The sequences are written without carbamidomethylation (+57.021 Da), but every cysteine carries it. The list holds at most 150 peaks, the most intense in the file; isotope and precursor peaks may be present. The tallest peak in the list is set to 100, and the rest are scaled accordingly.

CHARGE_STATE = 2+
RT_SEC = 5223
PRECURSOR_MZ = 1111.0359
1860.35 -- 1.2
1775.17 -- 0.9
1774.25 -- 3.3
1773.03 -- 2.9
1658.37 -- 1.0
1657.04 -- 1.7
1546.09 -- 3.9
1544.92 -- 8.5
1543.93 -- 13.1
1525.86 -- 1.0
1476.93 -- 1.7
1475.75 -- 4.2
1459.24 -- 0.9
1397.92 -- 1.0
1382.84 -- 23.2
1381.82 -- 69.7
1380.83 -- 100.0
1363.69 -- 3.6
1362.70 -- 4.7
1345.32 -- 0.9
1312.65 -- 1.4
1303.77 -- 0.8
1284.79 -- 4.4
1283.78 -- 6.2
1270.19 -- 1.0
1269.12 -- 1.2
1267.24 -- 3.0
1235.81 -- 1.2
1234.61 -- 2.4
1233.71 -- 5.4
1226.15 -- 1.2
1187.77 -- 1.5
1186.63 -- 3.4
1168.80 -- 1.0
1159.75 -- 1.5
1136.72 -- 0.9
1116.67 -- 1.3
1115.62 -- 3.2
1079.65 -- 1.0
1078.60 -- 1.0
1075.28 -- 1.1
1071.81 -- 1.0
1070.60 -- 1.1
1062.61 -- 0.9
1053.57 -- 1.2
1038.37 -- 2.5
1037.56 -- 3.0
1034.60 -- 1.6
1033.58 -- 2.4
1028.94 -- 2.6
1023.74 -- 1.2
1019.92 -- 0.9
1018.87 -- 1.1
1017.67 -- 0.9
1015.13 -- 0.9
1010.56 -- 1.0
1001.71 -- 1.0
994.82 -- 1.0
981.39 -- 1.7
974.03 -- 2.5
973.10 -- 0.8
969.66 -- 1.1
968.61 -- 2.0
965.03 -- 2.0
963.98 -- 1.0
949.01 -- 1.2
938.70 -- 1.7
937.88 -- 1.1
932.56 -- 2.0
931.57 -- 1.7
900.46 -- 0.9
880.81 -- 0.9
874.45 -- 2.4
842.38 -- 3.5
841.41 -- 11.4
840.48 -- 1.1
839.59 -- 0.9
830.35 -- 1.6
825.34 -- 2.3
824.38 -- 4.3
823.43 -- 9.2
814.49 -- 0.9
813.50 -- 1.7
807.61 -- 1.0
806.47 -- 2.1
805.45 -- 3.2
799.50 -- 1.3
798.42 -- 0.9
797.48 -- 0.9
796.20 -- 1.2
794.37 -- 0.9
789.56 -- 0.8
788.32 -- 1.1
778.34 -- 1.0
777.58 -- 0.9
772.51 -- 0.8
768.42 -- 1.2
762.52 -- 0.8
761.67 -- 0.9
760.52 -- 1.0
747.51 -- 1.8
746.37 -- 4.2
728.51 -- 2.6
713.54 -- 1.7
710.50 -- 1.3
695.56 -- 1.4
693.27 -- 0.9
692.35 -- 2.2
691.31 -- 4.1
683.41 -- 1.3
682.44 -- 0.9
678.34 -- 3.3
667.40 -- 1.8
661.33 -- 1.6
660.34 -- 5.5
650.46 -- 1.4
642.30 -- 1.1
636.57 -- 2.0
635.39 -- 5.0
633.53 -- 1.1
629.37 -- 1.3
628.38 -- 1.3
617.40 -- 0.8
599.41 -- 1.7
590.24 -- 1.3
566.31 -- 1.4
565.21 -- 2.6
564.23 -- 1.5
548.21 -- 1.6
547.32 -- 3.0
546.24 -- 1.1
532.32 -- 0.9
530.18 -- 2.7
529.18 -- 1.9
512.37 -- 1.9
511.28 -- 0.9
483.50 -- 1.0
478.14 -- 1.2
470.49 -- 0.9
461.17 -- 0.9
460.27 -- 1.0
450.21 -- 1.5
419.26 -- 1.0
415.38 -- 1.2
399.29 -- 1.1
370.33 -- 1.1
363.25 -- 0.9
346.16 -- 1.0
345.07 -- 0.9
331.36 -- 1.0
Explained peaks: 746.37 y_7 | 874.45 y_8 +K | 1115.62 y_11 +PSG | 1283.78 y_13 +PA | 1380.83 y_14 +P | 1543.93 y_15 +Y | 565.21 b_5 | 678.34 b_6 +I | 841.41 b_7 +Y | 1475.75 b_14 | 1773.03 b_17 +PSL | 1037.56 b_20²⁺ +TAE | 728.51 y_7-H2O | 1362.70 y_14-H2O | 547.32 b_5-H2O | 660.34 b_6-H2O | 823.43 b_7-H2O | 747.51 y_7+i | 842.38 b_7+i | 1116.67 y_11+i | 1284.79 y_13+i | 1381.82 y_14+i | 1476.93 b_14+i | 1544.92 y_15+i
Sequence: SFQSDIYPPAPSGKPSLTAEE
Estimated confidence: 99%
Modified residues: none
Formula: C99H149N23O35
Bonds covered: 9 of 20
Neutral mass: 2220.057 Da
Order not shown by the fragments: S1-D5, P9-A10, P11-G13, P15-L17, T18-E20

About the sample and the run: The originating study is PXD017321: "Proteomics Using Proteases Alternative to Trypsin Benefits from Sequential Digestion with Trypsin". The analysed material came from Schizosaccharomyces pombe OY26. Sample details: strain: oy26; material: whole cell lysate; extract: in-gel digest with GluC. enzyme=Glu-C. Tandem mass spectra were obtained on LTQ Orbitrap Elite by means of CID fragmentation. MS2 resolution: low (0.5 m/z tolerance).